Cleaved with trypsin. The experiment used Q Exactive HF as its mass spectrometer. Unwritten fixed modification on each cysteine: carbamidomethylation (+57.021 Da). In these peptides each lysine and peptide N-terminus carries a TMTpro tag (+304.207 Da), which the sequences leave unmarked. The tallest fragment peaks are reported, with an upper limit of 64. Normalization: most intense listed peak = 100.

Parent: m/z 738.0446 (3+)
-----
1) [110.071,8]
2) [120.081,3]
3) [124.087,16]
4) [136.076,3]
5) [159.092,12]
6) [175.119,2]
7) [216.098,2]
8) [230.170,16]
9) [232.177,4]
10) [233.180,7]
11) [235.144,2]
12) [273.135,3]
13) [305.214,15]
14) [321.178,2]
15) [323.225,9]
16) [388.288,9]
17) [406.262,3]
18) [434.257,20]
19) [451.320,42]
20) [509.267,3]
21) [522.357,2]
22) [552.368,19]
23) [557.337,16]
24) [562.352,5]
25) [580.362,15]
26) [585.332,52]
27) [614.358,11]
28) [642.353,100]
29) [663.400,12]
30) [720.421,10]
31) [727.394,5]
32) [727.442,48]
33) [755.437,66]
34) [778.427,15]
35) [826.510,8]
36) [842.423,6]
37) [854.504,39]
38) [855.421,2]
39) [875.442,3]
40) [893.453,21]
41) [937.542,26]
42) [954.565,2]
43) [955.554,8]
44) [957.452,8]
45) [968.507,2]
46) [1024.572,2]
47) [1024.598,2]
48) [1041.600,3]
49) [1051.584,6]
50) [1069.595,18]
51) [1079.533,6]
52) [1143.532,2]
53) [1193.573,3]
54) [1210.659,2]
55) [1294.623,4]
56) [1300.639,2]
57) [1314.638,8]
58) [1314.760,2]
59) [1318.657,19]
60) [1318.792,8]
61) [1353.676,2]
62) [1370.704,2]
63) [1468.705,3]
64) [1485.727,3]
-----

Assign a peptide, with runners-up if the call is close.
  EHGIITNWDDM[Oxidation]EK [secure]

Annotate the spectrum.
451.320: y1
580.362: y2
727.394: y3
842.423: y4
957.452: y5
1143.532: y6
434.257: b1
854.504: b5
955.554: b6
1069.595: b7
1370.704: b9
1485.727: b10
562.352: y2-H2O
663.400: y3-CH4SO
778.427: y4-CH4SO
893.453: y5-CH4SO
1079.533: y6-CH4SO
1193.573: y7-CH4SO
1294.623: y8-CH4SO
937.542: b6-H2O
1051.584: b7-H2O
1353.676: b9-NH3
1468.705: b10-NH3
406.262: a1
826.510: a5
1041.600: a7
110.071: H immonium
159.092: W immonium
305.214: tag ion

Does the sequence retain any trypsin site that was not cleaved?
No missed cleavages.

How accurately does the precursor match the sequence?
Calculation gives m/z 738.0448, hence an error of -0.3 ppm.

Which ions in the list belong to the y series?
y1, y2, y3, y4, y5 and y6.